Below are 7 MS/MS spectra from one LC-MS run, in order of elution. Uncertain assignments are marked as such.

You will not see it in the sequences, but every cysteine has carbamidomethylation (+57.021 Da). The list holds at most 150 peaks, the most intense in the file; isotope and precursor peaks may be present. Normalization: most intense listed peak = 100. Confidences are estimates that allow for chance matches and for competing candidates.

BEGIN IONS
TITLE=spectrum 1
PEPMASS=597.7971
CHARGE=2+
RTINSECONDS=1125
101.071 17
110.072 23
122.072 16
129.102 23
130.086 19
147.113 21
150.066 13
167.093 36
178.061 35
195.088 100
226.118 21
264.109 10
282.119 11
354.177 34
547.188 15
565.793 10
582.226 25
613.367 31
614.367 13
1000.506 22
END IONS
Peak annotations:
147.113  y1
613.367  y5
1000.506  y9
195.088  b2
282.119  b3
582.226  b6
129.102  y1-H2O
130.086  y1-NH3
264.109  b3-H2O
167.093  a2
226.118  PQ internal
354.177  PQQ internal
101.071  immonium Q
110.072  immonium H
614.367  y5+i
Top candidate: GHSNGEPQQIK
Match confidence: probable, 90%
Calculated mass: 1193.5789 Da
Bond coverage: 4 of 10
Protein match: Transcriptional regulator, BadM/Rrf2 family (Synpcc7942_1465, Q31N74)
Residues: 25-35

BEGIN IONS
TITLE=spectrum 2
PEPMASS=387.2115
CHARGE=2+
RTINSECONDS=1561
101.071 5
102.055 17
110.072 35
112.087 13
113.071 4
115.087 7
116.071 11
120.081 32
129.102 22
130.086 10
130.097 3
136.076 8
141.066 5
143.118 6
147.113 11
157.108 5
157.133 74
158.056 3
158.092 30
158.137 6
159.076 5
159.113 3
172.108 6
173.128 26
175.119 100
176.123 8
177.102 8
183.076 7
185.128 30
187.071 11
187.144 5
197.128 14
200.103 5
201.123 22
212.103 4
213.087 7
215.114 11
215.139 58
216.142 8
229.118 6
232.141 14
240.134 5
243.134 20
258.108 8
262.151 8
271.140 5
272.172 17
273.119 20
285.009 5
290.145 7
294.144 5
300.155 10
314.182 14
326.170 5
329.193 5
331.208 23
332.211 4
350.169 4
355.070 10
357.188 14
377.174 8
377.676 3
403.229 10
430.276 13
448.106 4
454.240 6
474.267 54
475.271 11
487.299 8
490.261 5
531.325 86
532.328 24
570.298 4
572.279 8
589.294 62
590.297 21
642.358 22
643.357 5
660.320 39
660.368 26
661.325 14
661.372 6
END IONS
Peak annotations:
175.119  y1
290.145  y2
474.267  y4
589.294  y5
185.128  b2
300.155  b3
157.108  y1-H2O
158.092  y1-NH3
273.119  y2-NH3
157.133  a2
112.087  immonium R-NH3
158.137  a2+i
176.123  y1+i
475.271  y4+i
590.297  y5+i
Top candidate: LADLADR
Match confidence: favoured, 65%
Lower-ranked matches: something unlisted, outside chance, 35%

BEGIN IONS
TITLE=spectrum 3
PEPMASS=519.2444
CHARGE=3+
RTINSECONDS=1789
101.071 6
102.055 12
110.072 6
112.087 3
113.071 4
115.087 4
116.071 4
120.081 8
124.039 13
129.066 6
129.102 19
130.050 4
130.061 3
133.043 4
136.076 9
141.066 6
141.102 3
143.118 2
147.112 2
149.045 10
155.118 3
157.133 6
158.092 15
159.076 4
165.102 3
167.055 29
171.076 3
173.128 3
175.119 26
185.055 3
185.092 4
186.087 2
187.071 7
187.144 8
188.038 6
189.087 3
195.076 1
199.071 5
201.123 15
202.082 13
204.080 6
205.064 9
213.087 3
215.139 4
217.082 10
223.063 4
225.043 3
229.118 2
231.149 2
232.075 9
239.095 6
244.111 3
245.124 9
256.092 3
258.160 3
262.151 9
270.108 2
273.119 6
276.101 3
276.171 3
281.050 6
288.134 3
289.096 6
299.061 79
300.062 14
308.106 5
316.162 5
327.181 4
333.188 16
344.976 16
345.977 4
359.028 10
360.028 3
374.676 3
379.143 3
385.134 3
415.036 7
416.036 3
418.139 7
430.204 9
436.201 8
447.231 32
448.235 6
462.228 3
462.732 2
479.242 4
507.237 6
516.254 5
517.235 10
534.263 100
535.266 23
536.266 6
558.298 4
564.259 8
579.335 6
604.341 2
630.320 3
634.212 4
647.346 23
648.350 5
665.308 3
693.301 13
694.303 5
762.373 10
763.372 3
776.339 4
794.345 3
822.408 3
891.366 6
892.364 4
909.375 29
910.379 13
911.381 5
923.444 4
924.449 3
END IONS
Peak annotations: no assignments
Top candidate: no confident match

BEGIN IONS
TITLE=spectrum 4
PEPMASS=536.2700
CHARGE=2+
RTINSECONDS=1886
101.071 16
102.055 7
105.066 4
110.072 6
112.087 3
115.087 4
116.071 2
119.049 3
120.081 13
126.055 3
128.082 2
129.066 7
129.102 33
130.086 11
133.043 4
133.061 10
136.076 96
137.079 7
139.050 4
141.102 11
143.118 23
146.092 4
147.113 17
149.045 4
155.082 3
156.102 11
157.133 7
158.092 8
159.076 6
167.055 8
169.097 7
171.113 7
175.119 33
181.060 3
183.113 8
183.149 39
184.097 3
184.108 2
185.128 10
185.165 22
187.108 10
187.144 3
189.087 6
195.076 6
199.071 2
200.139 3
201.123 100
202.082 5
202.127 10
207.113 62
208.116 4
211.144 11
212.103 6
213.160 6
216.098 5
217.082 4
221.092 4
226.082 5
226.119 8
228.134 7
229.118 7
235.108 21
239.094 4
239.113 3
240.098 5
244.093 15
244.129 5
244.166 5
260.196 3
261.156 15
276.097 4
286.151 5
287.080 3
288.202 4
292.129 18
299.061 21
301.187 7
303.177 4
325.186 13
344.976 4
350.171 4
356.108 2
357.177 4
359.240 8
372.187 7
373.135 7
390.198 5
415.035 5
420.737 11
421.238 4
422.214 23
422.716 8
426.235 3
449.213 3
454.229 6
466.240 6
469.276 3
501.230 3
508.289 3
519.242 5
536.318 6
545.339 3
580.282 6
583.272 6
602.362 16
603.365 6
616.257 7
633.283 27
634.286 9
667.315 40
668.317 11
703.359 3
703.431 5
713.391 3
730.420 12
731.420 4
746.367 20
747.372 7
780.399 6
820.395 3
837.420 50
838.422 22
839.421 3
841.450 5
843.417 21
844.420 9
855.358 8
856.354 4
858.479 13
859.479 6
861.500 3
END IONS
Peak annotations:
147.113  y1
261.156  y2
390.198  y3
519.242  y4
633.283  y5
746.367  y6
843.417  y7
422.214  y7²⁺
229.118  b2
129.102  y1-H2O
130.086  y1-NH3
244.129  y2-NH3
372.187  y3-H2O
501.230  y4-H2O
616.257  y5-NH3
201.123  a2
325.186  PLN internal
357.177  LNE internal
373.135  NEE internal
454.229  PLNE internal
583.272  PLNEE internal
102.055  immonium E
202.127  a2+i
422.716  y7²⁺+i
634.286  y5+i
747.372  y6+i
844.420  y7+i
Top candidate: DIPLNEENK
Match confidence: secure, 99%
Calculated mass: 1070.5244 Da
Bond coverage: 7 of 8

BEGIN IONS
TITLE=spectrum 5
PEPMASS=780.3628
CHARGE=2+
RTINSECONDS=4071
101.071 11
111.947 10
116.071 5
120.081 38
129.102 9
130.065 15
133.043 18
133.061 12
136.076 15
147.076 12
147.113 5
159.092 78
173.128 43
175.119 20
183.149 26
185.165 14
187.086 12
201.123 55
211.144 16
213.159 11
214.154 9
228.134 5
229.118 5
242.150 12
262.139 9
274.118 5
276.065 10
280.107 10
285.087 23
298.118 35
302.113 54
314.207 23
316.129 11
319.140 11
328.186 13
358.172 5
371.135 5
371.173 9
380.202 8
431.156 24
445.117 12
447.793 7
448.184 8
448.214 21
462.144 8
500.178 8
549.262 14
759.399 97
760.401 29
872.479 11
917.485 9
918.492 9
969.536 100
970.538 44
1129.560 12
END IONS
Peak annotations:
175.119  y1
448.214  y4
549.262  y5
759.399  y7
380.202  y7²⁺
872.479  y8
969.536  y9
1129.560  y10
316.129  b2
431.156  b3
298.118  b2-H2O
183.149  PL-CO internal
211.144  PL internal
274.118  WD-CO internal
276.065  DC internal
302.113  WD internal
371.173  CPL internal
462.144  WDC internal
133.043  immonium C(cam)
159.092  immonium W
760.401  y7+i
970.538  y9+i
Top candidate: (ac)-SWDCPLPLTGSER
Match confidence: secure, 99%
Calculated mass: 1558.7086 Da
Bond coverage: 8 of 12

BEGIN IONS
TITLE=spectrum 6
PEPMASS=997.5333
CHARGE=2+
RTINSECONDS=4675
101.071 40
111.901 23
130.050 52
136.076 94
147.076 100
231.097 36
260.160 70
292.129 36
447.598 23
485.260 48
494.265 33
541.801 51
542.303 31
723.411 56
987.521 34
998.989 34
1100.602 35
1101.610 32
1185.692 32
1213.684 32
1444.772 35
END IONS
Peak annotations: no assignments
Top candidate: no reliable match

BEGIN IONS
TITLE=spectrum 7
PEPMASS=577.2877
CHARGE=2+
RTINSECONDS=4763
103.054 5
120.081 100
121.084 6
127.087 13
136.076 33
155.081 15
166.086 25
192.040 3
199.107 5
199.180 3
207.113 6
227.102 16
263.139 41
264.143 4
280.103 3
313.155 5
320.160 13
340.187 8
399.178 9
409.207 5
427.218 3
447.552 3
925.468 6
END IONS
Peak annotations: no assignments
Top candidate: unidentified

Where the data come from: The sample analysed here came from Synechococcus elongatus PCC 7942 = FACHB-805. The study examines how thylakoid membranes and photosynthetic complexes are formed in the cyanobacterium Synechococcus elongatus PCC 7942. Thylakoid biogenesis was modulated by light: cultures were grown 14 days under growth light or high light, then the high-light culture was moved to low light for 5 days. Thylakoid membrane proteomes were compared across these stages by label-free quantification. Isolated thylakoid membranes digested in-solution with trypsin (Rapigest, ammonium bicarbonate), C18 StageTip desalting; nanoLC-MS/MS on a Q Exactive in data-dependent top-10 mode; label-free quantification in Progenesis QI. Recorded for this sample: strain: PCC 7942; material: isolated thylakoid membranes; genotype: wild type; medium: BG11; treatment: growth light (40 µmol photons m-2 s-1); time: 14 days. Protein digestion was performed with trypsin. MS instrument: Q Exactive.